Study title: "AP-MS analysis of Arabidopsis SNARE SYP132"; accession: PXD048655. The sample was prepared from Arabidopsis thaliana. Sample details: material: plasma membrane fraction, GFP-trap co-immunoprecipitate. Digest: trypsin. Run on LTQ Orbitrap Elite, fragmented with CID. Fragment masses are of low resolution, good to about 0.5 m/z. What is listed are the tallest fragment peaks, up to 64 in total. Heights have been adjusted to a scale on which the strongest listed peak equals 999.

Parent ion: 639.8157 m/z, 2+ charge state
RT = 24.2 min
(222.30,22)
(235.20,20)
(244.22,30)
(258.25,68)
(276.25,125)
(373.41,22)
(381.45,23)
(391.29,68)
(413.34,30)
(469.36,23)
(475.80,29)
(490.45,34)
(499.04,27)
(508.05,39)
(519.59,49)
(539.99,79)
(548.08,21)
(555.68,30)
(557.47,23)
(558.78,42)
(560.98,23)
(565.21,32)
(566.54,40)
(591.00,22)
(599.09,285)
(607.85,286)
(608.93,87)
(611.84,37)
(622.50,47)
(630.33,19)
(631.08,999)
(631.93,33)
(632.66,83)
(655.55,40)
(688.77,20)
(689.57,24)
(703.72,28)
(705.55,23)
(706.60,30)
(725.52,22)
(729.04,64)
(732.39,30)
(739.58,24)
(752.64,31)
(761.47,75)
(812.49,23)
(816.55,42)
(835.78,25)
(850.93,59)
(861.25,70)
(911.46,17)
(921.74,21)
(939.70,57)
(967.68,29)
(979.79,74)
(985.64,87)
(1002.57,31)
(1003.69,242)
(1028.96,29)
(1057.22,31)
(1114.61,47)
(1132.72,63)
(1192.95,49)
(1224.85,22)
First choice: EAVEM[+15.9949]ALKDEK
Confidence: 98%
Formula: C53H91N13O21S; Calculated monoisotopic mass: 1277.6173 Da; Explained intensity: 42%; Bonds covered: 6 of 10; Source protein: (thale cress) hypothetical protein (At5g48790, A0A178UIU7); Organism: Arabidopsis thaliana; Measured neutral mass: 1277.617 Da
Labelled peaks: y2+ = 276.25, y3-H2O+ = 373.41, y3+ = 391.29, y4+ = 519.59, prec-H2O++ = 631.08, y5+ = 632.66, y6+ = 703.72, y8+ = 979.79, b9-H2O+ = 985.64, b9+ = 1003.69